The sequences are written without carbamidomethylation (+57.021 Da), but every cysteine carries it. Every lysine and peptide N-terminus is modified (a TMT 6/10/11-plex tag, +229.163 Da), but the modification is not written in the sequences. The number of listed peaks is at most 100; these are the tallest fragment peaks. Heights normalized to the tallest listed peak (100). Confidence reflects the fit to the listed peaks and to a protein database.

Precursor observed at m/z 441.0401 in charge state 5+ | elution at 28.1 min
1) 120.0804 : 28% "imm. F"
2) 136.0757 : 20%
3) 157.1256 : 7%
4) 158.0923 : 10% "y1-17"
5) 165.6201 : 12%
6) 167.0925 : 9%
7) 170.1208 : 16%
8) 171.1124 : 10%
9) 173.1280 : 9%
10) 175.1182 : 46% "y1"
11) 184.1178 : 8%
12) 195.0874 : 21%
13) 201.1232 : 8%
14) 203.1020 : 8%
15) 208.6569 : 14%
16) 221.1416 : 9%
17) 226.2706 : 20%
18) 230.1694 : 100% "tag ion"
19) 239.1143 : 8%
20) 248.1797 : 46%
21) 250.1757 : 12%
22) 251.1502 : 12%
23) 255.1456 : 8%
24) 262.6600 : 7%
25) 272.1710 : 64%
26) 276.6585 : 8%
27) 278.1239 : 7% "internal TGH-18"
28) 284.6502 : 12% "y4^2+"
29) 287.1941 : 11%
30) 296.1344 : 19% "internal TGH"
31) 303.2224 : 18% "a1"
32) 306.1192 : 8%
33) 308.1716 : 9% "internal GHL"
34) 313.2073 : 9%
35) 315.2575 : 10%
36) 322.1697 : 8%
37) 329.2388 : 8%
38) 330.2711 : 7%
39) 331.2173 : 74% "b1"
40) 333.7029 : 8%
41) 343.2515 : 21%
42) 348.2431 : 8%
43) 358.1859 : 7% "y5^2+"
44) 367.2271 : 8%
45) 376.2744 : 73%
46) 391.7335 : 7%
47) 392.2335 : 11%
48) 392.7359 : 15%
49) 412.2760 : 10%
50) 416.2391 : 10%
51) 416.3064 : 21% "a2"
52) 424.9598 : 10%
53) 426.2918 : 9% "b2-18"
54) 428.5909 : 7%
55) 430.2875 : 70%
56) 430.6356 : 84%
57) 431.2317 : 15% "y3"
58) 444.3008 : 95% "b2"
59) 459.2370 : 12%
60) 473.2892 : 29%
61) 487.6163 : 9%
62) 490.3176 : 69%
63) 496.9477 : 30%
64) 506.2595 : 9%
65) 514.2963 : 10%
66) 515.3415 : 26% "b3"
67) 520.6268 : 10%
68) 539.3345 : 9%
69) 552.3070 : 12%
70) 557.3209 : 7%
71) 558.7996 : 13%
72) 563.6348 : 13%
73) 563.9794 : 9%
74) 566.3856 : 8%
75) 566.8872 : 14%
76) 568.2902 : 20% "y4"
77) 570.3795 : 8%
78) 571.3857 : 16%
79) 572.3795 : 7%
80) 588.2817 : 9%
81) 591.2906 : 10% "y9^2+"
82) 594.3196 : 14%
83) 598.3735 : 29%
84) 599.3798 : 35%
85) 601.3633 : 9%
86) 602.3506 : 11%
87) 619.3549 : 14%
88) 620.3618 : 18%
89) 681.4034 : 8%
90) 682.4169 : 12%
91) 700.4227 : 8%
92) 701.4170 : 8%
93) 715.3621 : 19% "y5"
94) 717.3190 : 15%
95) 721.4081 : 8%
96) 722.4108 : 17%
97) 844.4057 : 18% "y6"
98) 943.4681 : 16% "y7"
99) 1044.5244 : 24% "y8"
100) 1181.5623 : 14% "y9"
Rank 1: TIAPTGHLHTVEFHQQR
Estimated confidence: near certain, 99%
Elemental formula: C95[13C]4H154N29[15N]O27
Precursor error: -2.9 ppm
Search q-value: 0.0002
Protein: tRNA (adenine(58)-N(1))-methyltransferase catalytic subunit TRMT61A (TRMT61A, Q96FX7)
Residues: 124-140
Protein's organism: Homo sapiens
Residues whose order the peaks leave open: P4-L8

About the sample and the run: Sample: Homo sapiens. Digestion of the proteins employed trypsin. Acquisition details: instrument Orbitrap Fusion, fragmentation HCD.